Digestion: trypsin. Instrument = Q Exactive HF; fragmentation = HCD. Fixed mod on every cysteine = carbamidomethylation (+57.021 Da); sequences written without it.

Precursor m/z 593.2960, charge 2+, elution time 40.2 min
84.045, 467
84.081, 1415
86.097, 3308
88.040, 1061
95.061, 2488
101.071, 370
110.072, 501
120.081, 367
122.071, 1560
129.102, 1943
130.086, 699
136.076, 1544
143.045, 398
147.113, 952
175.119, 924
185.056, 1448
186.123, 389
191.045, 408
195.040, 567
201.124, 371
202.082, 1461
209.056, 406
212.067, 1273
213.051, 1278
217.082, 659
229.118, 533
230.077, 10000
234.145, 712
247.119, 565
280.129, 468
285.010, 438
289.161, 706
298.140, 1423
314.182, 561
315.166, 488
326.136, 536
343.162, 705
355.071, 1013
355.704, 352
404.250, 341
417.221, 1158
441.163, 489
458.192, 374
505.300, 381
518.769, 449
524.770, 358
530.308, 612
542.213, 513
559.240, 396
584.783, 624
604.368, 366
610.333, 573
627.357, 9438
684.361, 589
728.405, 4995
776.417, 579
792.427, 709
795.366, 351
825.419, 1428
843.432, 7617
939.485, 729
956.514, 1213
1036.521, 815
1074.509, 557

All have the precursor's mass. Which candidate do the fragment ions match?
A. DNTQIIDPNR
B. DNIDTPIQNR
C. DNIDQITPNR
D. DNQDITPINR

B, peptide DNIDTPIQNR. Matched b and y ions by option: 4 for A, 13 for B, 8 for C and 4 for D.

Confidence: 99%
Fragment assignments:
  84.05 immonium Q-NH3
  86.10 immonium L/I
  88.04 a1
  101.07 immonium Q
  175.12 y1
  201.12 internal-ID-CO
  202.08 a2
  212.07 b2-H2O
  213.05 b2-NH3
  217.08 internal-DT
  229.12 internal-ID
  230.08 b2
  289.16 y2
  314.18 y5(2+)
  315.17 a3
  326.14 b3-NH3
  343.16 b3
  355.70 y6-H2O(2+)
  417.22 y3
  441.16 b4-NH3
  458.19 b4
  530.31 y4
  542.21 b5-NH3
  559.24 b5
  584.78 precursor-NH3(2+)
  610.33 y5-NH3
  627.36 y5
  728.41 y6
  825.42 y7-H2O
  843.43 y7
  939.49 y8-NH3
  956.51 y8